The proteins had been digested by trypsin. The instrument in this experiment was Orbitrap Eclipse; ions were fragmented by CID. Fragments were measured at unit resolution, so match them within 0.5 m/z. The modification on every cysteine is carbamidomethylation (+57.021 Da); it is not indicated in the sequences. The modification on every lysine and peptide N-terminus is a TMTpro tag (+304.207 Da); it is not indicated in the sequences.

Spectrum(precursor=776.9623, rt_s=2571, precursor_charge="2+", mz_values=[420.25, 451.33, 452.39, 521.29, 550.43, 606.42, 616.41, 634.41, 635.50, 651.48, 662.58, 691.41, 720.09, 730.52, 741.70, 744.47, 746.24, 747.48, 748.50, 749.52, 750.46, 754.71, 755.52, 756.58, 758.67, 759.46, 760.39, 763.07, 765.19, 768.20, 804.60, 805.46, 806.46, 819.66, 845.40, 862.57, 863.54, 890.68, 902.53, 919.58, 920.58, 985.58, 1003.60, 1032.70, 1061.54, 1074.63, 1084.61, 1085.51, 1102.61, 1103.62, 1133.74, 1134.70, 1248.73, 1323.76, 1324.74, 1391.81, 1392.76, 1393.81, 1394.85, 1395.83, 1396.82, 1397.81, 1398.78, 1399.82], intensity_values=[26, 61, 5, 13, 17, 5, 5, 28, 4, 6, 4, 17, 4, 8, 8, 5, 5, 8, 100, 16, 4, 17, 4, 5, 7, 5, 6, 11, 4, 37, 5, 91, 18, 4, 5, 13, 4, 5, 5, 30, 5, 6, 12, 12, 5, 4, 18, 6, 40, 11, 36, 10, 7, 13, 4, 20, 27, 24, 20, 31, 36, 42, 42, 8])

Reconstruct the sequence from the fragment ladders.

Precursor: m/z 776.9623; charge: 2+; neutral mass: 1551.910 Da.

The y series goes from the C-terminus, and its starting value is water plus a proton (19.018):
y1 451.33: +432.31 = K(+304.21)
y2 550.43: +99.10 = V
y3 651.48: +101.05 = T
y4 748.50: +97.02 = P
y5 862.57: +114.07 = N
y6 919.58: +57.01 = G
y7 1032.70: +113.12 = L/I
y8 1133.74: +101.04 = T
From the final y ion to the whole peptide (MH+): 419.18 = D with the terminal +304.21

b series, reading in from the N-terminus, initial value a proton (1.007):
b1 420.25: +419.24 = D with the terminal +304.21
b2 521.29: +101.04 = T
b3 634.41: +113.12 = L/I
b4 691.41: +57.00 = G
b5 805.46: +114.05 = N
b7 1003.60: +198.14 = a gap that fits P + T, or V + V (order open)
b8 1102.61: +99.01 = V
MH+ minus water minus the last b ion: 432.30 = K(+304.21)

The matched sequence, DTLGNPTVK, has a theoretical mass of 1551.912 Da. The steps do not tell L from I, so the letters chosen there are not shown by the ladders.

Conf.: 99%
Identified fragments:
mz,ion
451.33,y1
550.43,y2
651.48,y3
748.50,y4
862.57,y5
919.58,y6
1032.70,y7
1133.74,y8
420.25,b1
521.29,b2
634.41,b3
691.41,b4
805.46,b5
1003.60,b7
1102.61,b8
730.52,y4-H2O
616.41,b3-H2O
985.58,b7-H2O
1084.61,b8-H2O
606.42,a3
1074.63,a8
768.20,parent-H2O++
452.39,y1 iso1
635.50,b3 iso1
749.52,y4 iso1
806.46,b5 iso1
863.54,y5 iso1
920.58,y6 iso1
1103.62,b8 iso1
1134.70,y8 iso1